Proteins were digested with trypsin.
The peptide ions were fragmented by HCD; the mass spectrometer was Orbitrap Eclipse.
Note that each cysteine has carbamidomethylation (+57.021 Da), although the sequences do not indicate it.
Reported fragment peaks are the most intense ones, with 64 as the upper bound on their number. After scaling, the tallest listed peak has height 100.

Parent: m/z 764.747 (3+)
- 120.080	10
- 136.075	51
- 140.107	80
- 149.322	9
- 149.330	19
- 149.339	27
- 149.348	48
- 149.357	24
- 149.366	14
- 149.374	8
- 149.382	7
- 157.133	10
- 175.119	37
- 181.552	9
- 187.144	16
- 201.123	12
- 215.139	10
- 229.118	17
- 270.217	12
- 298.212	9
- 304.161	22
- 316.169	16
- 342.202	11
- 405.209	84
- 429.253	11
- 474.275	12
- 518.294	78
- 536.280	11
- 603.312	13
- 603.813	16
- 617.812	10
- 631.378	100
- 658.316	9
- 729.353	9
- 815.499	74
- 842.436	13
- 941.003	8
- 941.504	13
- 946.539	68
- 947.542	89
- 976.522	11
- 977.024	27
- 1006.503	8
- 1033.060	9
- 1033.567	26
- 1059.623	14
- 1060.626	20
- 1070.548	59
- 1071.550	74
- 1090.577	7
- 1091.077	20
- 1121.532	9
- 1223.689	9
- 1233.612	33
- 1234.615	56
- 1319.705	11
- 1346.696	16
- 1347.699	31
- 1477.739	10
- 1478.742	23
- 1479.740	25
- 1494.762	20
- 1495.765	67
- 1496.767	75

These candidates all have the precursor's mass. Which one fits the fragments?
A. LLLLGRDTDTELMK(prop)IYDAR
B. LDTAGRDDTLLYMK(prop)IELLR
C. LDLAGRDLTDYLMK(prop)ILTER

Choice C (LDLAGRDLTDYLMK(prop)ILTER). Matches (b and y ions) = 1 for A, 3 for B and 14 for C.

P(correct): 90%
Annotation: {"y5": 631.378, "y3": 405.209, "y4": 518.294, "y6": 815.499, "b10 iso1": 1071.550, "y7": 946.539, "b10": 1070.548, "Imm-Y": 136.075, "y1": 175.119, "b11": 1233.612, "y2": 304.161, "b2": 229.118, "b12": 1346.696, "y8": 1059.623, "a2": 201.123, "y10-H2O": 1319.705, "LMK(prop) internal": 429.253, "b3": 342.202, "b13": 1477.739}